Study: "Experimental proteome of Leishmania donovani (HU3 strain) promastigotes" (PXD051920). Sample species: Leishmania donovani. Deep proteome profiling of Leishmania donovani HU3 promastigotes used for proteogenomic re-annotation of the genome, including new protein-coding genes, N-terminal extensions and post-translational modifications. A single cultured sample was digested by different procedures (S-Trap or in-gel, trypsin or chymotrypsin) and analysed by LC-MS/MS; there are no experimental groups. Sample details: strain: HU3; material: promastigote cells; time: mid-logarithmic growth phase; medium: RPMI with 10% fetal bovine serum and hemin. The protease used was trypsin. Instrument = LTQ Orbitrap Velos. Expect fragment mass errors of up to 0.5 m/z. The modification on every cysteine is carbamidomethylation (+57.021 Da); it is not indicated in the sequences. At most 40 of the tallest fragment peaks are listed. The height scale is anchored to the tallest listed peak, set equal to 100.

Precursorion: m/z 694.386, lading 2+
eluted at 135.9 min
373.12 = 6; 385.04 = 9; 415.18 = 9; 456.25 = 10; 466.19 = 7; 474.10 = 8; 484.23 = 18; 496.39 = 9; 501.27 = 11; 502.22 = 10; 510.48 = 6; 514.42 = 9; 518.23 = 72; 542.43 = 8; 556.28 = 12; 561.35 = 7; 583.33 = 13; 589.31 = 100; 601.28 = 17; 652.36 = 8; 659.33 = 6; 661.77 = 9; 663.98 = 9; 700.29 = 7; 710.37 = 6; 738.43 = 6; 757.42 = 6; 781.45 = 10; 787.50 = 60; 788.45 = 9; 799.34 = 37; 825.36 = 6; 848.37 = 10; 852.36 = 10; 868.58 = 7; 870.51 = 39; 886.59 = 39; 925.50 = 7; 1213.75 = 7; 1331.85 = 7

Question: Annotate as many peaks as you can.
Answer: y5 589.31; y4 518.23; y7 787.50; y8 886.59; b9 870.51; b8 799.34; b5-H2O 484.23; b6 601.28; b6-H2O 583.33; y4-NH3 501.27; b9-H2O 852.36; b5 502.22; b8-H2O 781.45; y7 13C 788.45; b12 1213.75; b7 700.29; y8-H2O 868.58; b4 373.12

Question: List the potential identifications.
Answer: LGDSEVVVAPFVR
P(correct): 99%
Alternative assignments: none in contention